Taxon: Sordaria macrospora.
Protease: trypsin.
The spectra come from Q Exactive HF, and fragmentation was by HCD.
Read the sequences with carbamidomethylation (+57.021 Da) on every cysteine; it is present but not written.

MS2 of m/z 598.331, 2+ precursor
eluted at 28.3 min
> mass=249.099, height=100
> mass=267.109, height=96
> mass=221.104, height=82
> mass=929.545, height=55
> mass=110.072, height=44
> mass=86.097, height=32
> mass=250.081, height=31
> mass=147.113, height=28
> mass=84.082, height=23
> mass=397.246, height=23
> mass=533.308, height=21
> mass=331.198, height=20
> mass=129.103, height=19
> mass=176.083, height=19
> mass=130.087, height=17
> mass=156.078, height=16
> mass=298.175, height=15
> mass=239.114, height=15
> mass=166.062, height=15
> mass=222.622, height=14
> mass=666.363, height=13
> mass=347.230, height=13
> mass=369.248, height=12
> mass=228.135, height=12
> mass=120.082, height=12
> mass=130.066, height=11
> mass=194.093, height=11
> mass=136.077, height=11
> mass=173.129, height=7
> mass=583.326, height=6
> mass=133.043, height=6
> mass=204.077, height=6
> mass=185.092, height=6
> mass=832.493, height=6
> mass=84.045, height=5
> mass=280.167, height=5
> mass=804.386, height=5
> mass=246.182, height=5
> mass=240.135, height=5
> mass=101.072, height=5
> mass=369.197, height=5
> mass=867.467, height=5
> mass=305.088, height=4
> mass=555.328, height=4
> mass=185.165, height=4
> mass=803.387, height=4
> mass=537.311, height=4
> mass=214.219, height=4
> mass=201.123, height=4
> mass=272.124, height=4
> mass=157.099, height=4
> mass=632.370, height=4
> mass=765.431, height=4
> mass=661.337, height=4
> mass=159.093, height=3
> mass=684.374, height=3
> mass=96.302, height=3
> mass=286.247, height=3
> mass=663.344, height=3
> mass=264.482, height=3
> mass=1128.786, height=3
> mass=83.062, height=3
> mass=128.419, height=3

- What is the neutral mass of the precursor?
  Neutral mass = 2 × (m/z − 1.00728) = 1194.647 Da.

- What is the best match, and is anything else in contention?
  EHPSLVWTVK (near certain, 99%)

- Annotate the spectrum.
  147.11  y1
246.18  y2
347.23  y3
533.31  y4
632.37  y5
832.49  y7
929.55  y8
267.11  b2
663.34  b6
129.10  y1-18
130.09  y1-17
249.10  b2-18
239.11  a2
157.10  int. PS-28
173.13  int. SL-28
185.09  int. PS
201.12  int. SL
280.17  int. PSL-18
298.18  int. PSL
397.25  int. PSLV
583.33  int. PSLVW
684.37  int. PSLVWT
84.05  imm. E-18
84.08  imm. K-17
86.10  imm. L/I
110.07  imm. H
159.09  imm. W

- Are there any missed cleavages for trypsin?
  None present.

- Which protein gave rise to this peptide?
  N-acetyltransferase domain-containing protein (SMACR_01258, A0A8S8ZUM6), residues 429 to 438.